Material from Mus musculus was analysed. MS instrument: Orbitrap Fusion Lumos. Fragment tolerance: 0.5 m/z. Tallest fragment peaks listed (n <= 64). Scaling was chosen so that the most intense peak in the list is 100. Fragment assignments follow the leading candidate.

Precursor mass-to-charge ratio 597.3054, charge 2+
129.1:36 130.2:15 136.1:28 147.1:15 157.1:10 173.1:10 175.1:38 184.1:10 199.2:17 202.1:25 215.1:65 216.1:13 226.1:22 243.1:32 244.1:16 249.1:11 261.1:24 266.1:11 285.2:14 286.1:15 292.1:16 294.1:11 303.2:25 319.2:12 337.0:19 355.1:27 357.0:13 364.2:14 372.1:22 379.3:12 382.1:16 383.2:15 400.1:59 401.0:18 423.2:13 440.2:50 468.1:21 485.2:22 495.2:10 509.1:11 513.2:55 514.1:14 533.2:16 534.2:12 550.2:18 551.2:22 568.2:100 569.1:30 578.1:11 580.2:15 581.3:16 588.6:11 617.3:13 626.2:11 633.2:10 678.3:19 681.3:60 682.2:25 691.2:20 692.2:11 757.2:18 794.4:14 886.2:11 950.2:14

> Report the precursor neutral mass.
1192.596 Da, i.e. (m/z − 1.00728) × 2.

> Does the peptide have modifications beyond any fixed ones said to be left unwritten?
Yes. To be listed: ammonia loss on the N-terminus.

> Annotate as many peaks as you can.
175.1 y1, 303.2 y2, 440.2 y3, 568.2 y4, 681.3 y5, 794.4 y6, 199.2 b2, 286.1 b3, 400.1 b4, 513.2 b5, 157.1 y1-H2O, 285.2 y2-H2O, 550.2 y4-H2O, 551.2 y4-NH3, 382.1 b4-H2O, 495.2 b5-H2O, 372.1 a4, 401.0 b4 isotope, 514.1 b5 isotope, 569.1 y4 isotope, 682.2 y5 isotope

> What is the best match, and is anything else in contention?
1) [Ammonia-loss]-QSSNLIQHQR | 99%

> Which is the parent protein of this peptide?
Zinc finger protein 22 (Znf22, Q9ERU3), residues 122 to 131.